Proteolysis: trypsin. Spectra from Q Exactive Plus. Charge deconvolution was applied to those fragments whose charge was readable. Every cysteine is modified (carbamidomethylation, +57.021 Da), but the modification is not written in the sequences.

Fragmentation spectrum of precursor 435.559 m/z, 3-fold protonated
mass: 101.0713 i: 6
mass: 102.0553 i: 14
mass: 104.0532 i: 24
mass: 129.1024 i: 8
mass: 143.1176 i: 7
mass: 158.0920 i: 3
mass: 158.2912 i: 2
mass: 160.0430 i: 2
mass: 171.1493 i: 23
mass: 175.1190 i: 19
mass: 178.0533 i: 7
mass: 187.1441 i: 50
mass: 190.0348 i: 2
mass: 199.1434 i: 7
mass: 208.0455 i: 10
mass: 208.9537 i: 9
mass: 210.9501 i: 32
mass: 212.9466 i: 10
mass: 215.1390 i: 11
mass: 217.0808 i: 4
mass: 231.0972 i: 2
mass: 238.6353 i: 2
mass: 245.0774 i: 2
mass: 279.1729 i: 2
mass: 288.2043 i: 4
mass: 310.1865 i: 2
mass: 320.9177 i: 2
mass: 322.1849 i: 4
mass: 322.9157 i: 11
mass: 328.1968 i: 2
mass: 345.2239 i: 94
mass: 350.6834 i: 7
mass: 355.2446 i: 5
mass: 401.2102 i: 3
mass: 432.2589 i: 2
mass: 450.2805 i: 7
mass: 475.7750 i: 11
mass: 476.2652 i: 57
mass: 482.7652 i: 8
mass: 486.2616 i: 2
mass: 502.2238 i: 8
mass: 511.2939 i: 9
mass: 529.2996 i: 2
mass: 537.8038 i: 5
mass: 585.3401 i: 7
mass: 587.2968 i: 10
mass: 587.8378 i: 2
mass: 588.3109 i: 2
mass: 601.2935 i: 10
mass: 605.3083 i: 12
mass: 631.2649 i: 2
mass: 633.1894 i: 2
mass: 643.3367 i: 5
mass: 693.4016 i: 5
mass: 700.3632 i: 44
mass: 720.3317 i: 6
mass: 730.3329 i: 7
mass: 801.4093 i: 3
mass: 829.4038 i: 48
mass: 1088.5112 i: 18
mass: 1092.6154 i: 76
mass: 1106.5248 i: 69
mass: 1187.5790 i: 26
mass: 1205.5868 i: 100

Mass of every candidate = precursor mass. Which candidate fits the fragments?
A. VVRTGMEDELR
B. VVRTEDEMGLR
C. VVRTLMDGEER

Chosen: B (VVRTEDEMGLR). Totals of matched b and y ions: 6 for A, 15 for B and 5 for C.

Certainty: 99%
Assignments:
102.0553	immonium E
104.0532	immonium M
158.0920	y1-NH3
171.1493	a2
175.1190	y1
199.1434	b2
217.0808	int(ED-CO)
231.0972	int(TE)
238.6353	y4++
245.0774	int(ED)
288.2043	y2
328.1968	y3-NH3
345.2239	y3
350.6834	b6++
355.2446	b3
476.2652	y4
502.2238	int(RTED)
585.3401	b5
587.2968	y5-H2O
605.3083	y5
700.3632	b6
720.3317	y6
801.4093	a7
829.4038	b7
1088.5112	y9-H2O
1106.5248	y9
1187.5790	y10-H2O
1205.5868	y10